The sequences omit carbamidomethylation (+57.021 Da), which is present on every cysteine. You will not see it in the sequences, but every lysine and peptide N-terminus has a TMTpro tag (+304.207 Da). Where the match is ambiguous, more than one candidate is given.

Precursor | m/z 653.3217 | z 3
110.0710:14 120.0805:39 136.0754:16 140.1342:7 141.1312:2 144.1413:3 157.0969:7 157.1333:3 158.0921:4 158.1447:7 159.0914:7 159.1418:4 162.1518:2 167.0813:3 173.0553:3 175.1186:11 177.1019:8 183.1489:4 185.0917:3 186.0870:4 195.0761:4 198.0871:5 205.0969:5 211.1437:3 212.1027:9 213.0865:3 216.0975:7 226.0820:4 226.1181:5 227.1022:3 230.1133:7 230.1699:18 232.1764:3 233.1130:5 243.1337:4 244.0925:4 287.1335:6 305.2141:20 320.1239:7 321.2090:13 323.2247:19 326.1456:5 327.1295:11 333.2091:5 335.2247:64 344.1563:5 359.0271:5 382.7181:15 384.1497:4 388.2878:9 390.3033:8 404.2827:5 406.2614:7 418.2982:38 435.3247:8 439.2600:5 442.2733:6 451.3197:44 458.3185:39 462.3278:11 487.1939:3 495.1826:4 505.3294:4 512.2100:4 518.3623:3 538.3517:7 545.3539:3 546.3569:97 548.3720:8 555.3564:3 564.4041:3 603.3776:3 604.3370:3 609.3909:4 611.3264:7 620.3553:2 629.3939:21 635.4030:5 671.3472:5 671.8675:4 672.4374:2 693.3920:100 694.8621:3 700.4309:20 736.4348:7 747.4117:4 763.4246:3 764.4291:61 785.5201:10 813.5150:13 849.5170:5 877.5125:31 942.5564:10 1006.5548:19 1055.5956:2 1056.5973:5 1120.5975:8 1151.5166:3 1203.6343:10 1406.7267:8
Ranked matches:
* LQM[+15.9949]AIENTQGFDGVD (0.99)
Modified residues: oxidation on M3
Share of listed intensity explained: 49%
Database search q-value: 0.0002
From protein: E3 ubiquitin-protein ligase NEDD4 (Nedd4, P46935)
Location: 873-887
Protein's organism: Mus musculus
Assigned peaks:
b3 693.39
b2 546.36
b4 764.43
immonium F 120.08
b1 418.30
b5 877.51
b3-64 629.39
b4-64 700.43
whole tag 305.21
b6 1006.55
b5-64 813.52
b6-64 942.56
b8-18 1203.63
a1 390.30
b7 1120.60
b10 1406.73
int GFD 320.12
a4 736.43
int TQG 287.13
a5 849.52
int NTQ 344.16
y2 233.11
int NTQ-18 326.15
b7-64 1056.60
a2 518.36

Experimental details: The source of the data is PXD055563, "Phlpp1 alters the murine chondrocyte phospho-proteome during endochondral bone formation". Derived from Mus musculus. Sample details: material: chondrocytes; extract: total protein (unenriched); fraction: 07. Digestion of the proteins employed trypsin. Note that the instrument was Orbitrap Fusion Lumos.